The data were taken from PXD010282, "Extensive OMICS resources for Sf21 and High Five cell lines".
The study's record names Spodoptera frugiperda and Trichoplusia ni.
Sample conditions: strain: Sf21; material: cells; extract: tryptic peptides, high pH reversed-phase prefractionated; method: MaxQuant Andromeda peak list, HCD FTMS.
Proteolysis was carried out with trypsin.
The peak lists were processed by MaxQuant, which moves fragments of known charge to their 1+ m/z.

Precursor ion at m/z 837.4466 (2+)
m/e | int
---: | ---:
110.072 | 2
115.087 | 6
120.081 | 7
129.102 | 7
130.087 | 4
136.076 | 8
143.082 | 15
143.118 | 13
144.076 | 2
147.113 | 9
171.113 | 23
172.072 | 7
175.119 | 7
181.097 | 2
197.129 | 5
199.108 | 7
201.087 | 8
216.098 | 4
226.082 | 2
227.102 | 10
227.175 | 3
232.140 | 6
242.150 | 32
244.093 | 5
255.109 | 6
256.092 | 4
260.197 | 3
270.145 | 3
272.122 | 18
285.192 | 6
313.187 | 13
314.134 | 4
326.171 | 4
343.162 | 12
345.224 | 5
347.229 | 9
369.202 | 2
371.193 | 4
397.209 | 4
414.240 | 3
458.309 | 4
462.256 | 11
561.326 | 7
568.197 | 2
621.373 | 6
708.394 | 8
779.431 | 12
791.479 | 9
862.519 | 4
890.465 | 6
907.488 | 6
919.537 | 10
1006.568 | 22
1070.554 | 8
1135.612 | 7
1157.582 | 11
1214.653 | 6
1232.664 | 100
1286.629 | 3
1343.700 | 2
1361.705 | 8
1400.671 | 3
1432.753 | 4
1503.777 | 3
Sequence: AVAAEPESGAGLYLLGR - high
PTMs: none; Chemical formula: C74H120N20O24; Monoisotopic mass: 1672.8784 Da; Mass error: +0.1 ppm; Bonds covered: 14 of 16; Source protein: Lysine-specific demethylase 6A isoform X1 (LOC118279250, A0A9R0DX30)
Peak labels:
| m/z | ion |
|---|---|
| 115.09 | internal AA-CO |
| 136.08 | immonium Y |
| 143.08 | internal AA |
| 143.12 | a2 |
| 171.11 | b2 |
| 175.12 | y1 |
| 199.11 | internal EP-CO |
| 201.09 | internal AE |
| 216.10 | internal SGA |
| 227.10 | internal EP |
| 227.18 | internal LL |
| 232.14 | y2 |
| 242.15 | b3 |
| 272.12 | internal AAE |
| 285.19 | a4 |
| 313.19 | b4 |
| 314.13 | internal PES |
| 345.22 | y3 |
| 371.19 | internal VAAE |
| 458.31 | y4 |
| 621.37 | y5 |
| 791.48 | y7 |
| 862.52 | y8 |
| 919.54 | y9 |
| 1006.57 | y10 |
| 1135.61 | y11 |
| 1214.65 | y12-H2O |
| 1232.66 | y12 |
| 1343.70 | y13-H2O |
| 1361.71 | y13 |
| 1432.75 | y14 |
| 1503.78 | y15 |